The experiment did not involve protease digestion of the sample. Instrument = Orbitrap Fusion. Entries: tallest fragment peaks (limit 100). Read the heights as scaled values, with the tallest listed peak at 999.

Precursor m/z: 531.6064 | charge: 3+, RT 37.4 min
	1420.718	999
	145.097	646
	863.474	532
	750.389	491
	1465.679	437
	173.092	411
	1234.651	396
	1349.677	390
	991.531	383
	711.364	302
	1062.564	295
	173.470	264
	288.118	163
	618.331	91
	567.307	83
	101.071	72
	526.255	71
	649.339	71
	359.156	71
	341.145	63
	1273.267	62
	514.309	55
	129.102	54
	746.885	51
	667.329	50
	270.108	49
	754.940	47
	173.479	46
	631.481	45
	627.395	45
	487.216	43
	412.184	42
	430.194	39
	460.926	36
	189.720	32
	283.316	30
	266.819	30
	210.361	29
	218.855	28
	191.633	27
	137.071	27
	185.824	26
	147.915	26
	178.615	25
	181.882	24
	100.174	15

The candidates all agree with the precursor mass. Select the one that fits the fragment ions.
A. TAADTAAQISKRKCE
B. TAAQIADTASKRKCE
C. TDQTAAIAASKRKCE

A (TAADTAAQISKRKCE).

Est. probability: 99%
What each peak is: [(101.071, "imm(Q)"), (145.097, "a2"), (173.092, "b2"), (270.108, "int. ADT-H2O"), (288.118, "int. ADT"), (341.145, "b4-H2O"), (359.156, "b4"), (567.307, "y10^2"), (750.389, "y6"), (863.474, "y7"), (991.531, "y8"), (1062.564, "y9"), (1234.651, "y11"), (1349.677, "y12"), (1420.718, "y13")]